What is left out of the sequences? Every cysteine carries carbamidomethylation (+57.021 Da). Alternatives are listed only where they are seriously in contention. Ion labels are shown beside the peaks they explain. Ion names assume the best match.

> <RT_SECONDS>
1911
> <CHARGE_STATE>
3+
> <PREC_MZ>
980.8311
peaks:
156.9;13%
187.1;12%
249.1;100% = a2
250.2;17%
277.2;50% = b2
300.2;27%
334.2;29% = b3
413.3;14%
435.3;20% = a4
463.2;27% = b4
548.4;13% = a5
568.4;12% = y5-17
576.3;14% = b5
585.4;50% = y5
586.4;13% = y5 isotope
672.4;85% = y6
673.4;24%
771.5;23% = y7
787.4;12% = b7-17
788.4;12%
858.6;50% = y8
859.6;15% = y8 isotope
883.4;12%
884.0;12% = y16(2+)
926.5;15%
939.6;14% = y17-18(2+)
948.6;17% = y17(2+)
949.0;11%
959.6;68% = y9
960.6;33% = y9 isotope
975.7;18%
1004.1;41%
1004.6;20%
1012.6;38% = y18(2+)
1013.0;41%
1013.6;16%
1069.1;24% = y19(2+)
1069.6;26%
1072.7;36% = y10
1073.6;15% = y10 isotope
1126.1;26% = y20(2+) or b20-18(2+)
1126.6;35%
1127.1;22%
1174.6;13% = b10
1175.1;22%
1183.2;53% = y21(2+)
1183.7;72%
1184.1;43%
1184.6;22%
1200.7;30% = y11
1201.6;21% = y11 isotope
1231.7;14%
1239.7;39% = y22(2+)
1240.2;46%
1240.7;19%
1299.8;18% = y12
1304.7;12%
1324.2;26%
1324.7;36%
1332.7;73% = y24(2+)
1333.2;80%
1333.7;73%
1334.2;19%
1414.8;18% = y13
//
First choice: YLGELNNIQENTHDVQLTSVSPNNIK [secure]
Formula: C126H202N36O45; Calculated mass: 2939.4625 Da; Matched intensity: 55%; Order not fixed by the main ion series: Y1-L2, N11-H13, P22-K26

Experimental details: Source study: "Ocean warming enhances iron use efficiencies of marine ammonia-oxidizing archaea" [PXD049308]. Sample from Nitrosopumilus maritimus SCM1. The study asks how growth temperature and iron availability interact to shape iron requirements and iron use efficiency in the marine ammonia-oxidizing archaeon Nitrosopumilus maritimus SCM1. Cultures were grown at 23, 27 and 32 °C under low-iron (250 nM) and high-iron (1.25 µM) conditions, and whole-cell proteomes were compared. Conditions of this sample: strain: SCM1; material: whole cells; medium: trace metal clean medium with 1 mM ammonia. Digestion protease: trypsin. The peptides were measured on Orbitrap Fusion. MS2 resolution: low (0.5 m/z tolerance).